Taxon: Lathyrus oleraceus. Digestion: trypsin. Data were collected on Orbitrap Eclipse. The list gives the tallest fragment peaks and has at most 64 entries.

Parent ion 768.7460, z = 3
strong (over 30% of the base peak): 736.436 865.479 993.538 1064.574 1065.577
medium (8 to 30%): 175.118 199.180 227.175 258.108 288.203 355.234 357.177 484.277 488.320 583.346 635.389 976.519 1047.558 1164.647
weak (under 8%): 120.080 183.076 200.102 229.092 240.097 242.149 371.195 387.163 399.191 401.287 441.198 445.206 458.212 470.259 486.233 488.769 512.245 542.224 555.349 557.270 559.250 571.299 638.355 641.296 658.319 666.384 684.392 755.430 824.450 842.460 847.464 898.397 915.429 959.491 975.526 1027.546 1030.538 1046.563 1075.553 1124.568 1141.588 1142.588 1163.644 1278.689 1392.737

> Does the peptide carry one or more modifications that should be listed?
No.

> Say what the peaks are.
  175.118 y1+ +R
  288.203 y2+ +I
  401.287 y3+ +L
  488.320 y4+ +S
  635.389 y5+ +F
  736.436 y6+ +T
  865.479 y7+ +E
  993.538 y8+ +Q
  1064.574 y9+ +A
  1163.644 y10+ +V
  227.175 b2+ +LI
  355.234 b3+ +Q
  484.277 b4+ +E
  583.346 b5+ +V
  684.392 b6+ +T
  755.430 b7+ +A
  842.460 b8+ +S
  1027.546 b10+ +AN
  1141.588 b11+ +N
  847.464 y7-H2O+
  975.526 y8-H2O+
  976.519 y8-NH3+
  1046.563 y9-H2O+
  1047.558 y9-NH3+
  666.384 b6-H2O+
  824.450 b8-H2O+
  1124.568 b11-NH3+
  199.180 a2+
  555.349 a5+
  200.102 AQ internal
  229.092 NN internal
  240.097 QE-H2O internal
  242.149 IQ internal
  258.108 QE internal
  357.177 QEV internal
  371.195 IQE internal
  387.163 SANN internal
  470.259 IQEV internal
  120.080 imm F
  1065.577 y9+ iso1
  1142.588 b11+ iso1

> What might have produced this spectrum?
* LIQEVTASANNVAQETFSLIR (99%)

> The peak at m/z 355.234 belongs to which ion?
m/z 355.234 is assigned as b3+, that is, the first 3 residues (LIQ), charge 1+.

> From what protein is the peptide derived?
ABC transporter B member 26 (KIW84_023056, A0A9D4YHW5, Pisum sativum), residues 351 to 371.

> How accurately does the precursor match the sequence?
The computed m/z is 768.7447; the error is therefore +1.8 ppm.

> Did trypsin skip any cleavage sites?
Missed cleavages: none.